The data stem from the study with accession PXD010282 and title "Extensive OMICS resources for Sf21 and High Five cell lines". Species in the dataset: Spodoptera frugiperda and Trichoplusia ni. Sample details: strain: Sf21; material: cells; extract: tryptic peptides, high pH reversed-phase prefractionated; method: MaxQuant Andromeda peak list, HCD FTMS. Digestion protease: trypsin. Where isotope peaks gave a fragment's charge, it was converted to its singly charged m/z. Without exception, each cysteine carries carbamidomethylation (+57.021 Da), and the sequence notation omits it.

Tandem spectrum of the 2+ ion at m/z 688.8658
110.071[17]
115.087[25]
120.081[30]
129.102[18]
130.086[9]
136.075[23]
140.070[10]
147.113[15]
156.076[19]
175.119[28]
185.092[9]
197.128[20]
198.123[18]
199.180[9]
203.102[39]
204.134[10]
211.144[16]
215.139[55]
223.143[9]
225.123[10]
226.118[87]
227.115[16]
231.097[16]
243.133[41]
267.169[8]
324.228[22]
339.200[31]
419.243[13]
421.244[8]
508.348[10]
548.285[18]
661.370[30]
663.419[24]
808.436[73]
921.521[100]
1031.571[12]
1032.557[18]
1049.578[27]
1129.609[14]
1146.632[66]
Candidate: TEPQLFLEMLR
How sure: 99%
Modifications: none | Chemical formula: C62H101N15O18S | Backbone bonds with an ion: 8 of 10 | Observed mass: 1375.717 Da | Order not fixed by the main ion series: T1-E2, M9-L10
Peak assignments:
120.081 → immonium F
175.119 → y1
198.123 → int(PQ-CO)
203.102 → a2
215.139 → int(LE-CO)
225.123 → int(LE-H2O)
226.118 → int(PQ)
231.097 → b2
243.133 → int(LE)
339.200 → int(PQL)
419.243 → y3
548.285 → y4
661.370 → y5
808.436 → y6
921.521 → y7
1031.571 → y8-H2O
1032.557 → y8-NH3
1049.578 → y8
1129.609 → y9-NH3
1146.632 → y9